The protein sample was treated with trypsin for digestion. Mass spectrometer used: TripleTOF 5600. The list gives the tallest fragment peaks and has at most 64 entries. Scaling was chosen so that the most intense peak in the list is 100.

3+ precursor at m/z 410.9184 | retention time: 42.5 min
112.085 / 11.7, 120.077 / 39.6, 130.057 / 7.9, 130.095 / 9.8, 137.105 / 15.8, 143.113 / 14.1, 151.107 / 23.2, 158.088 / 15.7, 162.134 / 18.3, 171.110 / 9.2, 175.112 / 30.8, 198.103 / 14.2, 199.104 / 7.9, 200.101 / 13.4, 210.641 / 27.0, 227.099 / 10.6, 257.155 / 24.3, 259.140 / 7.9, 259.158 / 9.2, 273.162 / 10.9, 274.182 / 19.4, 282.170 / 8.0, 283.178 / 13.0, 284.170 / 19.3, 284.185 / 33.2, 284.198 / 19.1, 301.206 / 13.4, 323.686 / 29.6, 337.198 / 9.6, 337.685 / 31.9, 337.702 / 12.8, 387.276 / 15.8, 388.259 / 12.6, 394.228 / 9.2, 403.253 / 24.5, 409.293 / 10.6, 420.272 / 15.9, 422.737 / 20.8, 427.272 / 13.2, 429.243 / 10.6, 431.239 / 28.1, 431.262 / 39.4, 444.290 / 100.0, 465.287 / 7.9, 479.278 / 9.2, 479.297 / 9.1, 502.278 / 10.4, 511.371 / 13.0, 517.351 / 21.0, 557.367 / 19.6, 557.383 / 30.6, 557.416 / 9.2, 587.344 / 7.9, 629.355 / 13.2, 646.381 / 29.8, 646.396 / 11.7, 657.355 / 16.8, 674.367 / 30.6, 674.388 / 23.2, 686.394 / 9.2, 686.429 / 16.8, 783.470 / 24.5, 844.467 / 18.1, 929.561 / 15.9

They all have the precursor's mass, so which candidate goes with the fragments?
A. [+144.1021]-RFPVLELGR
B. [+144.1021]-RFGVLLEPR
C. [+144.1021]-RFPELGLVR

Option C. Compare the matched b and y ions: 5 for A, 3 for B and 11 for C.

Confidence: secure
Annotation:
274.182,y2
444.290,y4
557.367,y5
783.470,y7
301.206,b1
151.107,b1 2+
273.162,b3 2+
674.367,b4
337.685,b4 2+
394.228,b5 2+
844.467,b6
422.737,b6 2+
479.278,b7 2+
158.088,y1-NH3
257.155,y2-NH3
431.239,b2-NH3
420.272,a2
112.085,R-NH3 immonium
120.077,F immonium